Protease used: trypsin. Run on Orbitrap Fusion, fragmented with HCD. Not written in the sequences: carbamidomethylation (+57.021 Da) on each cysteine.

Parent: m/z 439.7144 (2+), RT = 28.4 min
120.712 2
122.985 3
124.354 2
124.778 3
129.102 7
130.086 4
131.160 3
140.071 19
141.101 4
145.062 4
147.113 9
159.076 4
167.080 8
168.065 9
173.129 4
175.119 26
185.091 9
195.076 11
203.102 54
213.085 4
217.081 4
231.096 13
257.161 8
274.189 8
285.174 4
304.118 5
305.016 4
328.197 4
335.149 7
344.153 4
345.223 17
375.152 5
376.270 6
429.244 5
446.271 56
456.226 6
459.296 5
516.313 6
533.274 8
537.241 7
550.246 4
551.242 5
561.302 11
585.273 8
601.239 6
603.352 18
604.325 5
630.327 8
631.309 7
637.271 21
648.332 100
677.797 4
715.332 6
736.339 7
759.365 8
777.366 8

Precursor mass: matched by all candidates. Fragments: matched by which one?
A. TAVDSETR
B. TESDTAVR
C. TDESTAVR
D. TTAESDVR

The answer is TESDTAVR, option B.

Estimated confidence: very high
Fragment assignments:
* 175.12 = y1
* 274.19 = y2
* 345.22 = y3
* 446.27 = y4
* 561.30 = y5
* 648.33 = y6
* 777.37 = y7
* 231.10 = b2
* 257.16 = y2-17
* 328.20 = y3-17
* 429.24 = y4-17
* 630.33 = y6-18
* 631.31 = y6-17
* 759.37 = y7-18
* 213.09 = b2-18
* 203.10 = a2
* 217.08 = int. ES
* 375.15 = int. SDTA